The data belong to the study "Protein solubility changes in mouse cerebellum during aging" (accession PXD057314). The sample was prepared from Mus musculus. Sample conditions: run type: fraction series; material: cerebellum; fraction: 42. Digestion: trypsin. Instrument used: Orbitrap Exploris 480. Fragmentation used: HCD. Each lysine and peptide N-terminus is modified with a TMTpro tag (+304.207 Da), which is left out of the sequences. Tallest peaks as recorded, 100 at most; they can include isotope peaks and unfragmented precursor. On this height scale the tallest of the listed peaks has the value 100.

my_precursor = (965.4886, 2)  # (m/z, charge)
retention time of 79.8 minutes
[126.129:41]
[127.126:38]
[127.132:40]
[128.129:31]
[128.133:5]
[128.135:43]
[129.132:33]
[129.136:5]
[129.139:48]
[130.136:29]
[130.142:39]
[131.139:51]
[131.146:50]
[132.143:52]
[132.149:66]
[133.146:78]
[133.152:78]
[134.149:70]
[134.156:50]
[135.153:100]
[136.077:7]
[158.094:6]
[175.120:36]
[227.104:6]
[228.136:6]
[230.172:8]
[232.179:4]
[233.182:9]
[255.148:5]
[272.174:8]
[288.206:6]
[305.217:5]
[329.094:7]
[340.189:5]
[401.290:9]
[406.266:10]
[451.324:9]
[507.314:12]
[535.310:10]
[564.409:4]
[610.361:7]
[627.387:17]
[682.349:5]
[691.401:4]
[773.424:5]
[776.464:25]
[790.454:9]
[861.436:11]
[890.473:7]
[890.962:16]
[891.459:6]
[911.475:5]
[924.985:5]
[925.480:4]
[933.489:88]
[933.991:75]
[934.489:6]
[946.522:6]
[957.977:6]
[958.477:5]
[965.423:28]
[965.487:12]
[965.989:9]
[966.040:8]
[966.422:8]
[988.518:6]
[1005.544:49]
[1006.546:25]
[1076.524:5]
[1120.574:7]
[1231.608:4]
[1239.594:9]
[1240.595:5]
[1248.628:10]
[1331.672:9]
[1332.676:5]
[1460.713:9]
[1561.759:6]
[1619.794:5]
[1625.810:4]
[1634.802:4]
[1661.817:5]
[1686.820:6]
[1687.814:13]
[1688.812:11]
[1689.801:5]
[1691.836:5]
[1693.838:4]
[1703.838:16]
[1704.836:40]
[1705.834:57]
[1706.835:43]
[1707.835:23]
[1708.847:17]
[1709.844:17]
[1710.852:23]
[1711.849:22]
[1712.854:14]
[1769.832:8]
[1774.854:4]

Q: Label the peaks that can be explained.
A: 175.120 is y1; 288.206 is y2; 401.290 is y3; 627.387 is y5; 790.454 is y6; 1005.544 is y8; 1120.574 is y9; 1248.628 is y10; 406.266 is b1; 535.310 is b2; 682.349 is b3; 158.094 is y1-17; 610.361 is y5-17; 773.424 is y6-17; 988.518 is y8-17; 1231.608 is y10-17; 1331.672 is y11-64; 1460.713 is y12-64; 861.436 is b5-64; 1076.524 is b7-64; 1239.594 is b8-64; 507.314 is a2; 933.489 is precursor-64^2; 965.487 is precursor^2; 340.189 is int. PEI; 136.077 is Imm-Y; 305.217 is intact tag; 126.129 is tag reporter; 127.126 is tag reporter; 127.132 is tag reporter; 128.129 is tag reporter; 128.133 is tag reporter; 128.135 is tag reporter; 129.132 is tag reporter; 129.136 is tag reporter; 129.139 is tag reporter; 130.136 is tag reporter; 130.142 is tag reporter; 131.139 is tag reporter; 131.146 is tag reporter; 132.143 is tag reporter; 132.149 is tag reporter; 133.146 is tag reporter; 133.152 is tag reporter; 134.149 is tag reporter; 134.156 is tag reporter; 135.153 is tag reporter; 933.991 is precursor-64^2 M+1; 934.489 is precursor-64^2 M+2; 965.989 is precursor^2 M+1; 1006.546 is y8 M+1; 1240.595 is b8-64 M+1; 1332.676 is y11-64 M+1

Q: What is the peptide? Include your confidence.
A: TEM(ox)QDNTYPEILR - confident

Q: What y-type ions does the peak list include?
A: y1, y2, y3, y5, y6, y8, y9 and y10.

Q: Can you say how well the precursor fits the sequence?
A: The error is +7.9 ppm relative to the theoretical m/z of 965.4810.